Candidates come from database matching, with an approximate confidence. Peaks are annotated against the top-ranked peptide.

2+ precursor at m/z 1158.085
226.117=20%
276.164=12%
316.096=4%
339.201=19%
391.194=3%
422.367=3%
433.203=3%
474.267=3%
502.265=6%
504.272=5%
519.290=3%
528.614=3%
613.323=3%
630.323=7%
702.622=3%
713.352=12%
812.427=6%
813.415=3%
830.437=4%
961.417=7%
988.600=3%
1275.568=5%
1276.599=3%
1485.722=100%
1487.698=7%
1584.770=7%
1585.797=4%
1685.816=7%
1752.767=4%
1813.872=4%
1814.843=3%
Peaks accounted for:
961.417	y(8)
1275.568	y(11)
1485.722	y(13)
1584.770	y(14)
1685.816	y(15)
1813.872	y(16)
226.117	b(2)
339.201	b(3)
502.265	b(4)
630.323	b(5)
830.437	b(7)
713.352	b(6)-H2O
812.427	b(7)-H2O
813.415	b(7)-NH3
474.267	a(4)
Peptide: PQLYQTVPLSNISQAEQQDR - strong
Elemental formula: C99H159N29O35; Monoisotopic mass: 2314.1553 Da; Intensity explained: 77%; Bond coverage: 8 of 19; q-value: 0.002

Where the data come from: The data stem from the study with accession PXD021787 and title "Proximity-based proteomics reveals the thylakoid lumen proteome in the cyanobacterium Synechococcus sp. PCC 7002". Species listed for the study: Synechococcus sp. and Picosynechococcus sp. PCC 7002. Conditions of this sample: strain: PCC 7002; material: cells; medium: A+ medium, 37 °C, continuous light; treatment: biotin-phenol 2.5 mM 30 min then H2O2 10 mM 1 min (APEX2 labelling); extract: streptavidin enrichment of biotinylated proteins, on-bead trypsin digest. Enzymatic digestion was performed using trypsin. For these measurements the instrument was Q Exactive HF-X. Note that fragments of known charge are reported as if singly charged.